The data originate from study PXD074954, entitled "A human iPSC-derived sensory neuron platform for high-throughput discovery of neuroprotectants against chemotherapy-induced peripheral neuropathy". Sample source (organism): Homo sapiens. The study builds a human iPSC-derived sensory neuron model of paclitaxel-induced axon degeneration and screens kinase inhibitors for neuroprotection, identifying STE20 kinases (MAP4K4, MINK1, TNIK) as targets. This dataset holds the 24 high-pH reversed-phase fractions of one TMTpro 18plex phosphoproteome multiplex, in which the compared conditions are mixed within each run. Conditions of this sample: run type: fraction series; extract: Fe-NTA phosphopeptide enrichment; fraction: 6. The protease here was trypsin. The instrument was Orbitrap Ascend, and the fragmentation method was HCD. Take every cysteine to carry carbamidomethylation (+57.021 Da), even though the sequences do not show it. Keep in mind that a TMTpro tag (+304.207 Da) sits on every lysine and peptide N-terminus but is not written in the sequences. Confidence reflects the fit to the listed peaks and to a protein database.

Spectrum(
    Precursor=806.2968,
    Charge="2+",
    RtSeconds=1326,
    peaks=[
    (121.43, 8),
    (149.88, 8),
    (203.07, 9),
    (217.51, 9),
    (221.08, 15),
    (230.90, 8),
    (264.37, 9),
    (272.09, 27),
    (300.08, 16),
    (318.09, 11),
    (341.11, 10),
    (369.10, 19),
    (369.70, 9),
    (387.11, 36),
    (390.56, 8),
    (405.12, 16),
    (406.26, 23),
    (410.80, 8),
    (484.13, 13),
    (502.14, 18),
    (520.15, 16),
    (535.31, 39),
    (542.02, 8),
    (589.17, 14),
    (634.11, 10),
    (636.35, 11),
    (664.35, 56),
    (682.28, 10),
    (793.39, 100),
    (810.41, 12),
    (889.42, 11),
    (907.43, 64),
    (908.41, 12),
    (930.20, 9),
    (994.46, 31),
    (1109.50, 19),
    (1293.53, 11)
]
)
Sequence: TEEENSDS[Phospho]DSD
Match probability: 75%
Other candidates: TEEENSDSDS[Phospho]D, probability 25%
The fragments leave the site open.
Species: Homo sapiens
Measured neutral mass: 1610.579 Da
Matched peaks (first sequence):
mz,ion
793.39,b4
907.43,b5
664.35,b3
535.31,b2
994.46,b6
406.26,b1
1109.50,b7
405.12,y4-H3PO4
520.15,y5-H3PO4
221.08,y2
636.35,a3
1293.53,b9-H3PO4
318.09,y3-H2O
889.42,b5-H2O
203.07,y2-H2O